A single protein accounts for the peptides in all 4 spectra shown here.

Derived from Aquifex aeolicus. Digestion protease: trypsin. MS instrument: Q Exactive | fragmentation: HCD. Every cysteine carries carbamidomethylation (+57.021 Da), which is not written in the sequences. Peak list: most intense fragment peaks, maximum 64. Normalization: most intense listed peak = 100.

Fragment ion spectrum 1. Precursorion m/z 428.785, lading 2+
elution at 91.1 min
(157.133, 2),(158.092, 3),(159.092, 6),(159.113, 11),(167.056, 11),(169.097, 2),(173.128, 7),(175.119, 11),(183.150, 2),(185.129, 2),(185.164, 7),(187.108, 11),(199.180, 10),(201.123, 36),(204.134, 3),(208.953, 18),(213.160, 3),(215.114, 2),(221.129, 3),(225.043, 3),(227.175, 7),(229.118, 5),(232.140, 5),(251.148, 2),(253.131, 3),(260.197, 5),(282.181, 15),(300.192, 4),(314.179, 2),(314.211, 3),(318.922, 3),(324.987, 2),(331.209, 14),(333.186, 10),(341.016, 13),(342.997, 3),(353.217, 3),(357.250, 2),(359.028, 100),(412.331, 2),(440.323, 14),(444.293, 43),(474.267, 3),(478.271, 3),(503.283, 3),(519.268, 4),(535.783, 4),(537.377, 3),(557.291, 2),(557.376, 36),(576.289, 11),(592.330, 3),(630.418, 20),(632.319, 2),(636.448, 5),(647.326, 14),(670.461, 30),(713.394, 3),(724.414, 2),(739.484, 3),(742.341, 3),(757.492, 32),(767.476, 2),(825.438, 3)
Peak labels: 175.119: y1 +R | 232.140: y2 +G | 331.209: y3 +V | 444.293: y4 +L | 557.376: y5 +I | 670.461: y6 +L | 757.492: y7 +S | 187.108: b2 +VS | 300.192: b3 +L | 158.092: y1-NH3 | 215.114: y2-NH3 | 314.179: y3-NH3 | 739.484: y7-H2O | 169.097: b2-H2O | 282.181: b3-H2O | 159.113: a2
Call: VSLILVGR (confidence 99%)

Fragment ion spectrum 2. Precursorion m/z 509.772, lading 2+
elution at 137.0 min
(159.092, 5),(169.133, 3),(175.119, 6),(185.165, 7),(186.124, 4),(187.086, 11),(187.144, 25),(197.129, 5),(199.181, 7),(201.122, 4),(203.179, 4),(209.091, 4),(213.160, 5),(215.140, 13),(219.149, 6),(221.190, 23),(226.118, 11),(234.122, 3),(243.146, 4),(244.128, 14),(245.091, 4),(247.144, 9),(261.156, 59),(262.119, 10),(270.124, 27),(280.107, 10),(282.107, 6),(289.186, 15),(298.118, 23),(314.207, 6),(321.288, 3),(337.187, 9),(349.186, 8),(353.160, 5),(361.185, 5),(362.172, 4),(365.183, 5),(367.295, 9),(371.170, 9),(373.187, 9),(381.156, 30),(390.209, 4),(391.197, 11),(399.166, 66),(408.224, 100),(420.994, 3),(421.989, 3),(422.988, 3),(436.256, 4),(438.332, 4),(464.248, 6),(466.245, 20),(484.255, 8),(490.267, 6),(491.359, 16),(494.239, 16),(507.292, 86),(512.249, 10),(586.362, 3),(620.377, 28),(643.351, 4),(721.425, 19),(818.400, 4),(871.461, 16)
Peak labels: 261.156: y2 +NK | 408.224: y3 +F | 507.292: y4 +V | 620.377: y5 +L | 721.425: y6 +T | 298.118: b2 +(pyro)-QW | 399.166: b3 +T | 512.249: b4 +L | 243.146: y2-H2O | 244.128: y2-NH3 | 391.197: y3-NH3 | 490.267: y4-NH3 | 280.107: b2-H2O | 381.156: b3-H2O | 494.239: b4-H2O | 270.124: a2 | 371.170: a3 | 484.255: a4 | 185.165: int LV-CO | 187.144: int TL-CO | 197.129: int TL-H2O | 213.160: int LV | 215.140: int TL | 219.149: int VF-CO | 234.122: int FN-CO | 247.144: int VF | 262.119: int FN | 314.207: int TLV | 361.185: int VFN | 159.092: Imm-W
Call: (pyro)-QWTLVFNK (confidence 99%)

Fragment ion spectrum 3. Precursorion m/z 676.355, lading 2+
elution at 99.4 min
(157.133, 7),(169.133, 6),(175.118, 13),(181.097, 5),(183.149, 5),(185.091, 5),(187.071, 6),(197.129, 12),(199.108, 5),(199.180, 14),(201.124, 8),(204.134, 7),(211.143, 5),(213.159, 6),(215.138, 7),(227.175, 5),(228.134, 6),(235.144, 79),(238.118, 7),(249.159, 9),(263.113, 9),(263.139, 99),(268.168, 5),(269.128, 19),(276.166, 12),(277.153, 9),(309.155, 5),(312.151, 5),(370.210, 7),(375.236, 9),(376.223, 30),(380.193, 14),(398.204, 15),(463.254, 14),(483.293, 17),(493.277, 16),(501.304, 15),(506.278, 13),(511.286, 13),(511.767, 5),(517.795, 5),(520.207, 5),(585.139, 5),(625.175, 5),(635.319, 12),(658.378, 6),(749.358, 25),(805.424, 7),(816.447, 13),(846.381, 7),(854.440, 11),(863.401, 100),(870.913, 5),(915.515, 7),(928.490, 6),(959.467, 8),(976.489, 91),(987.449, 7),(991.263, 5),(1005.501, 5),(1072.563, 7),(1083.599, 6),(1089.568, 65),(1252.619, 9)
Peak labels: 175.118: y1 +R | 276.166: y2 +T | 375.236: y3 +V | 506.278: y4 +M | 635.319: y5 +E | 749.358: y6 +N | 863.401: y7 +N | 976.489: y8 +I | 1089.568: y9 +L | 1252.619: y10 +Y | 263.139: b2 +VY | 376.223: b3 +L | 309.155: y5-H2O++ | 846.381: y7-NH3 | 1072.563: y9-NH3 | 959.467: b8-H2O | 235.144: a2 | 199.180: int LI-CO | 201.124: int VT | 227.175: int LI | 228.134: int IN | 249.159: int YL-CO | 277.153: int YL
Call: VYLINNEMVTR (confidence 99%)

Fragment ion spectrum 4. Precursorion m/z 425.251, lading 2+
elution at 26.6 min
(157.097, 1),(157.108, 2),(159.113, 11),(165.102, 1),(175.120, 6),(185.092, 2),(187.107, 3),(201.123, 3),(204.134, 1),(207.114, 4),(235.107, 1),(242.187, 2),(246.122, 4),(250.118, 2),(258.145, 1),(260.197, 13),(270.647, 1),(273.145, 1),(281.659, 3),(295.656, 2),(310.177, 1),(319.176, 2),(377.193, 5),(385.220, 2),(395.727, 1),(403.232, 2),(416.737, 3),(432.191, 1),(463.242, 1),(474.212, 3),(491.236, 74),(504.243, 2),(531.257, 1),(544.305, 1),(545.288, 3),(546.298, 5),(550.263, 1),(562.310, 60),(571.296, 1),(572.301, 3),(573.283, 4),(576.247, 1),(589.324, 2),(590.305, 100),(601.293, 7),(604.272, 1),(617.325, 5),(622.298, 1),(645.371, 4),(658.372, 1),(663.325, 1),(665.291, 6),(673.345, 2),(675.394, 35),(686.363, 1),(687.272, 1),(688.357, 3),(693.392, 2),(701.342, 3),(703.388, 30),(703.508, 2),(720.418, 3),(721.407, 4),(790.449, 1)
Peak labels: 260.197: y2 +IK | 693.392: y6 | 377.193: b3 +RGY | 491.236: b4 +N | 246.122: b4++ | 590.305: b5 +V | 295.656: b5++ | 703.388: b6 +I | 242.187: y2-H2O | 310.177: y5-NH3++ | 474.212: b4-NH3 | 573.283: b5-NH3 | 686.363: b6-NH3 | 463.242: a4 | 562.310: a5 | 675.394: a6 | 416.737: p-NH3++
Call: RGYNVIK (confidence 98%)

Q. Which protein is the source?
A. ATP synthase gamma chain (atpG, O67829).

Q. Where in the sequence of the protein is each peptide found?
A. VSLILVGR (115-122), RGYNVIK (131-137), VYLINNEMVTR (171-181), QWTLVFNK (261-268).

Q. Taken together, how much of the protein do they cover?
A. 34 of 291 residues covered (12%).